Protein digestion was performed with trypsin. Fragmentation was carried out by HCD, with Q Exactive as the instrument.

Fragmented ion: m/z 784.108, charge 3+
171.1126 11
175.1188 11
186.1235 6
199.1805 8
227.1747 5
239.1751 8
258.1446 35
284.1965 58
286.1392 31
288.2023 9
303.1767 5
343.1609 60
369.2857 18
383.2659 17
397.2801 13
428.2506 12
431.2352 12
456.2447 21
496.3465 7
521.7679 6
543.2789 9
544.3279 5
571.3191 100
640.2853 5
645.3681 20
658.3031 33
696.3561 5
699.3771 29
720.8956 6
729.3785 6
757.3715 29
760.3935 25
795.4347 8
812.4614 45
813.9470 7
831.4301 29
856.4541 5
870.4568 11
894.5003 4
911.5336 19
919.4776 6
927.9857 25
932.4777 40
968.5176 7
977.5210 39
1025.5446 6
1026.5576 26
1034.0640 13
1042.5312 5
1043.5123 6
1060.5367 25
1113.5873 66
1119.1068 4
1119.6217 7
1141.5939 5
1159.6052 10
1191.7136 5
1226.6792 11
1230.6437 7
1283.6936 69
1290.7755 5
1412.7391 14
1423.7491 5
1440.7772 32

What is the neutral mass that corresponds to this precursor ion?
2349.302 Da. Working: subtract the proton mass 1.00728 from the m/z, then multiply by 3.

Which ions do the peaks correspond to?
b2 171.1126
y1 175.1188
b3 284.1965
y2 303.1767
a4 369.2857
internal GLIV 383.2659
b4 397.2801
y3 431.2352
b5 496.3465
y9-H2O++ 521.7679
y5 645.3681
y13++ 720.8956
y6 760.3935
y7 831.4301
y17-NH3++ 919.4776
y17++ 927.9857
y8 932.4777
y18-H2O++ 968.5176
y18++ 977.5210
y19-NH3++ 1025.5446
y19++ 1034.0640
y9-H2O 1042.5312
y9-NH3 1043.5123
y9 1060.5367
y21++ 1119.1068
y10-H2O 1141.5939
y10 1159.6052
b12 1191.7136
y11 1230.6437
b13 1290.7755
y13-NH3 1423.7491
y13 1440.7772

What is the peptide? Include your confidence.
  IGLIVNDGKPLAVQTADTIQQR, 99%

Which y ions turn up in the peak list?
y1, y2, y3, y5, y6, y7, y8, y9, y10, y11, y13, y17, y18, y19 and y21.

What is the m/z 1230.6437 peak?
Ion: y11. m/z: 1230.6437. Corresponds to the last 11 residues (AVQTADTIQQR), charge 1+.

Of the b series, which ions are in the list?
b2, b3, b4, b5, b12 and b13.

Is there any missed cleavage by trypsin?
None.